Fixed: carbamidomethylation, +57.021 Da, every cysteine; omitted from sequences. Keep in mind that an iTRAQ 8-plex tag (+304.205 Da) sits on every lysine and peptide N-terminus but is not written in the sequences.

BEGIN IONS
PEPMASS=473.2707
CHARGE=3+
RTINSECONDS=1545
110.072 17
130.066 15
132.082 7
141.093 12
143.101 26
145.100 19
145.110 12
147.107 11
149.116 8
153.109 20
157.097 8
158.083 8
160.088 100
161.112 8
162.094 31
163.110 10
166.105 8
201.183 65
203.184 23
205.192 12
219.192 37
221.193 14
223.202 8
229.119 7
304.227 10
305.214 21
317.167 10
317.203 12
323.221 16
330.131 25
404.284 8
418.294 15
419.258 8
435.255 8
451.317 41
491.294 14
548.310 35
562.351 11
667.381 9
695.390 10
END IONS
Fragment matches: 305.214 [intact tag]; 451.317 [y1]; 491.294 [b1]; 548.310 [b2]; 562.351 [y2-NH3]; 667.381 [a3]; 695.390 [b3]
Suggested sequence: WGFSGQK (prob. 95%)
Elemental formula: C52[13C]14H100N16[15N]2O16; Calculated mass: 1416.7975 Da; Mass error: -5.1 ppm; Explained intensity: 19%; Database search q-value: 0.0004; Source protein: UDP-glucose:glycoprotein glucosyltransferase 1 (Uggt1, Q6P5E4); Stretches of unproven order: S4-Q6

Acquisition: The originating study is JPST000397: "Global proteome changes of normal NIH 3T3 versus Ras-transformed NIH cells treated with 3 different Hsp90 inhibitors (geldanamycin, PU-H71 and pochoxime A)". The sample was obtained from Mus musculus. Recorded for this sample: material: cultured fibroblast cells; time: 24 h treatment; medium: DMEM with 10% fetal bovine serum; mixed in run: normal NIH-3T3 and Ras-transformed NIH-3T3 cells treated with vehicle (DMSO), geldanamycin, PU-H71 or pochoxime A. Cleavage enzyme: trypsin. The mass spectrometer used for acquisition was TripleTOF 5600.